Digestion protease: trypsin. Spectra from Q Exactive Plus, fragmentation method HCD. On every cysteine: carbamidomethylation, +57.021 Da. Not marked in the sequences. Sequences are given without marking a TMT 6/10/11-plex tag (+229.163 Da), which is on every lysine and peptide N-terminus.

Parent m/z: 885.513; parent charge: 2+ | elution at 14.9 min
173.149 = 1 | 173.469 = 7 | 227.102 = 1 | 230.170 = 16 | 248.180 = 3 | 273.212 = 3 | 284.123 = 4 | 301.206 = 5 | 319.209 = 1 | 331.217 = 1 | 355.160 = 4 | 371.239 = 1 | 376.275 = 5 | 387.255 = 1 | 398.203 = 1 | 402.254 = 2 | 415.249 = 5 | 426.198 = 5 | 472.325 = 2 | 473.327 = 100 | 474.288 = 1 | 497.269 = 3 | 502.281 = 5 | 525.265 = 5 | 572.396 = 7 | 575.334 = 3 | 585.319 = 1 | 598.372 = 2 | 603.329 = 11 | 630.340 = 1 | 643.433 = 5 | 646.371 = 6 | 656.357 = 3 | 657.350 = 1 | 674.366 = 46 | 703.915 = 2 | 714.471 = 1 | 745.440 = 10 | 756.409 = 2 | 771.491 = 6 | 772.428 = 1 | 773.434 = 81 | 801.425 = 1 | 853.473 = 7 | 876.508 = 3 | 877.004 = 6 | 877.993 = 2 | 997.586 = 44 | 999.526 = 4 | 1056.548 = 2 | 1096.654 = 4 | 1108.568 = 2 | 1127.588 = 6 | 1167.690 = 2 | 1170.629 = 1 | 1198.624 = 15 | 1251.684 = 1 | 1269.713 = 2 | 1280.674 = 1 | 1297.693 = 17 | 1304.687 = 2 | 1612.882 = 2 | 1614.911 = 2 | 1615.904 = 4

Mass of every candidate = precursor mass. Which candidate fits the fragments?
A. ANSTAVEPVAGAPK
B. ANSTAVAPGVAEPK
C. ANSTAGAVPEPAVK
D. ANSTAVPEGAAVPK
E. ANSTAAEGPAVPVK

Pick D, ANSTAVPEGAAVPK.

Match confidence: high
Peak assignments:
m/z 227.102: int(PE)
m/z 230.170: cleaved tag
m/z 273.212: a1
m/z 284.123: int(PEG)
m/z 301.206: b1
m/z 355.160: int(PEGA)
m/z 376.275: y1
m/z 387.255: a2
m/z 415.249: b2
m/z 426.198: int(PEGAA)
m/z 473.327: y2
m/z 474.288: a3
m/z 502.281: b3
m/z 525.265: int(PEGAAV)
m/z 572.396: y3
m/z 575.334: a4
m/z 585.319: b4-H2O
m/z 603.329: b4
m/z 643.433: y4
m/z 646.371: a5
m/z 656.357: b5-H2O
m/z 674.366: b5
m/z 714.471: y5
m/z 745.440: a6
m/z 756.409: b6-NH3
m/z 771.491: y6
m/z 773.434: b6
m/z 876.508: p-H2O^2
m/z 877.004: p-NH3^2
m/z 997.586: y8
m/z 999.526: b8
m/z 1056.548: b9
m/z 1096.654: y9
m/z 1127.588: b10
m/z 1167.690: y10
m/z 1170.629: a11
m/z 1198.624: b11
m/z 1280.674: b12-NH3
m/z 1297.693: b12